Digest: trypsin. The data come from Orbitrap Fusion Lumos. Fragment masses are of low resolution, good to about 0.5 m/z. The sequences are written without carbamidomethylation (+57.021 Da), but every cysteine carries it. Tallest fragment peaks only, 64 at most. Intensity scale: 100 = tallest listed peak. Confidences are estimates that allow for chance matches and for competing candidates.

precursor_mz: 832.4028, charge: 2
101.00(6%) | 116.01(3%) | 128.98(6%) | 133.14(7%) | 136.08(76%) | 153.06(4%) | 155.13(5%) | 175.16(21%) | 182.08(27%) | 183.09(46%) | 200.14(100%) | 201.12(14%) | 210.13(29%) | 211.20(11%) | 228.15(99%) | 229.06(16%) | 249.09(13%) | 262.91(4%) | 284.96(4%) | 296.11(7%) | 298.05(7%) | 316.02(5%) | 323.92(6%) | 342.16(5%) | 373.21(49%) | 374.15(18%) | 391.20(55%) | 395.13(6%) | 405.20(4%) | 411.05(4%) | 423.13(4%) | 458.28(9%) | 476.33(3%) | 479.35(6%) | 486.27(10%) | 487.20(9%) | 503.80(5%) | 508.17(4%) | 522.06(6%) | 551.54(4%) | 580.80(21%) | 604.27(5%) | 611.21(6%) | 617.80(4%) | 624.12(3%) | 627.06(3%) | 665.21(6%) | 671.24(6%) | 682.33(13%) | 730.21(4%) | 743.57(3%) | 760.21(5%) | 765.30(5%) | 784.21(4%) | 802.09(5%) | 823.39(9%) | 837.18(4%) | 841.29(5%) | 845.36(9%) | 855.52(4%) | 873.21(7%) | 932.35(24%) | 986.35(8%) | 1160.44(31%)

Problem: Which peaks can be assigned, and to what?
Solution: 175.16 [y1] | 682.33 [y5] | 845.36 [y6] | 932.35 [y7] | 1160.44 [y9] | 580.80 [y9^2] | 228.15 [b2] | 391.20 [b3] | 342.16 [y3-NH3] | 665.21 [y5-NH3] | 210.13 [b2-H2O] | 373.21 [b3-H2O] | 486.27 [b4-H2O] | 101.00 [a1] | 200.14 [a2] | 476.33 [a4] | 823.39 [precursor-H2O^2] | 136.08 [immonium Y]

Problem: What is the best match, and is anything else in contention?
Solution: QVYLPMSYCYAIR
Probability: 0.99

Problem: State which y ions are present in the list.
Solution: y1, y5, y6, y7 and y9.

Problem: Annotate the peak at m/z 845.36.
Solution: That's y6 at m/z 845.36, in other words the last 6 residues (YCYAIR), charge 1+.